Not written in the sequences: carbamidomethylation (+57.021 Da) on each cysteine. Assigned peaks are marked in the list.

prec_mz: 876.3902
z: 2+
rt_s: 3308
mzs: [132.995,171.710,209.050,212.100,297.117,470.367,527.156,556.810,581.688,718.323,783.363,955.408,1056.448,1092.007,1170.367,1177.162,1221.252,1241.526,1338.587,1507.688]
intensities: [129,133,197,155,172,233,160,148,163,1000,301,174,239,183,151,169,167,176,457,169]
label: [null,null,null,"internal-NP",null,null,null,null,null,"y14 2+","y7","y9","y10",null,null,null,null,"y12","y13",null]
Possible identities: {"TTNPPNATGDGMAMAFR": "90%"}
Elemental formula: C72H114N22O25S2 | Monoisotopic mass: 1750.7767 Da | Error: -6.2 ppm | Explained intensity: 53% | From protein: L-aspartate oxidase (nadB, A0A0K2GI08) | Species: Nitrospira moscoviensis | Precursor neutral mass: 1750.766 Da | Order not fixed by the main ion series: T1-N3, N6-A7, G9-D10, G11-R17

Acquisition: The origin of the sample is Nitrospira moscoviensis. Experimental condition: run type: fraction series; strain: M-1; genome: NZ_CP011801.1; material: cells; medium: NOB mineral salts medium with nitrite; setting: membrane bioreactor, steady state; extract: soluble protein fraction, high pH reversed-phase fractionated; fraction: high pH fraction 5. Proteins were proteolysed with trypsin. The mass spectrometer used for acquisition was Q Exactive.